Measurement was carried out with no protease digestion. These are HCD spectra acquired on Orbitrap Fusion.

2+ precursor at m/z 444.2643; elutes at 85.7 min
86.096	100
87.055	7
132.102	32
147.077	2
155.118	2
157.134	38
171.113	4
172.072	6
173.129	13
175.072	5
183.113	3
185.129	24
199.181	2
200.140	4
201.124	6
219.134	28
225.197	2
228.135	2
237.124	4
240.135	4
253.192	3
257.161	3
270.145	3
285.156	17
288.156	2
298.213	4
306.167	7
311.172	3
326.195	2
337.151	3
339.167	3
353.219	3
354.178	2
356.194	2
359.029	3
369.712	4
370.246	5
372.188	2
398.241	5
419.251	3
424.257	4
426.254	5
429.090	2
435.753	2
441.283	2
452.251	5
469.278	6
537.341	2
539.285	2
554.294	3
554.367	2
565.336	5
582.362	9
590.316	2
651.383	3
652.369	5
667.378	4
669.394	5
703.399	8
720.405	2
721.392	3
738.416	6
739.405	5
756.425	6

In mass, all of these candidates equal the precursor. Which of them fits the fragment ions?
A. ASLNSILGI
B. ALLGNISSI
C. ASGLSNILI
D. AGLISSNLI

ALLGNISSI (B). Matches among the b and y ions: 2 for A, 12 for B, 2 for C and 2 for D.

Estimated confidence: firm, 98%
Marked peaks:
132.102,y1
219.134,y2
306.167,y3
419.251,y4
590.316,y6
703.399,y7
185.129,b2
298.213,b3
469.278,b5
582.362,b6
669.394,b7
756.425,b8
201.124,y2-H2O
288.156,y3-H2O
452.251,b5-NH3
565.336,b6-NH3
651.383,b7-H2O
652.369,b7-NH3
738.416,b8-H2O
739.405,b8-NH3
157.134,a2
441.283,a5
554.367,a6
435.753,parent-NH3++
147.077,internal SS-CO
171.113,internal LG
172.072,internal GN
175.072,internal SS
200.140,internal NI-CO
228.135,internal NI
285.156,internal LGN
372.188,internal GNIS
398.241,internal LLGN
86.096,L/I immonium
87.055,N immonium